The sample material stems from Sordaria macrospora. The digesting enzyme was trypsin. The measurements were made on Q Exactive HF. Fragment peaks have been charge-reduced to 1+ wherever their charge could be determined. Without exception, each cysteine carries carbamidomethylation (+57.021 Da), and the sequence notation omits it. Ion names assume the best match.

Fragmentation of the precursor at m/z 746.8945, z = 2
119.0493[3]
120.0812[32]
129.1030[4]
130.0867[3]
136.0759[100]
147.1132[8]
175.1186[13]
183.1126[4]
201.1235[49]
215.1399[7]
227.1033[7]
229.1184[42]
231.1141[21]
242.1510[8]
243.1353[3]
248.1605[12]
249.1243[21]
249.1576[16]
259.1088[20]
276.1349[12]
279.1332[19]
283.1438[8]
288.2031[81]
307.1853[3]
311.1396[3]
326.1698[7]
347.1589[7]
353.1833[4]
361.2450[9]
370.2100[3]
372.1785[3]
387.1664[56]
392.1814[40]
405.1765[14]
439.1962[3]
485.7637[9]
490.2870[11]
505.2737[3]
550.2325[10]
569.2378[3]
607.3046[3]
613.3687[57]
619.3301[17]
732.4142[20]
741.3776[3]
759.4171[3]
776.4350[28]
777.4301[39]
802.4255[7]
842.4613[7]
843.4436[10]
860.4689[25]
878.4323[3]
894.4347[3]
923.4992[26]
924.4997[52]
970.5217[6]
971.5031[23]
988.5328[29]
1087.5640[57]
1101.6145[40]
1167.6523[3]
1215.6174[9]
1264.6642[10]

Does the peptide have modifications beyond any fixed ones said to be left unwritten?
No, none.

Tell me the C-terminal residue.
That is lysine (K).

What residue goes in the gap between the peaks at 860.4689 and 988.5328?
The separation is 128.0639, consistent with glutamine (Q) at residue mass 128.0586.

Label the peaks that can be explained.
y1 147.1132
y2 248.1605
y3 361.2450
y4 490.2870
y5 619.3301
y6 732.4142
y7 860.4689
y8 988.5328
y9 1101.6145
b2 229.1184
b3 392.1814
y1-H2O 129.1030
y1-NH3 130.0867
y7-H2O 842.4613
y7-NH3 843.4436
y8-H2O 970.5217
y8-NH3 971.5031
y8-H2O^2+ 485.7637
a2 201.1235
internal-LT 215.1399
internal-LQ 242.1510
internal-IE 243.1353
internal-LQQ 370.2100
internal-IEE 372.1785
Imm-Y 136.0759

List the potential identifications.
DLYLQQIEELTK
Confidence: highly likely, 90%

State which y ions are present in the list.
y1, y2, y3, y4, y5, y6, y7, y8 and y9.

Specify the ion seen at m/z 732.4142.
m/z 732.4142 is y6: the last 6 residues (IEELTK), charge 1+.

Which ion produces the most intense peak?
That peak, m/z 136.0759, is Imm-Y: the immonium ion of tyrosine.

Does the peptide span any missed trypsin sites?
Count: 0.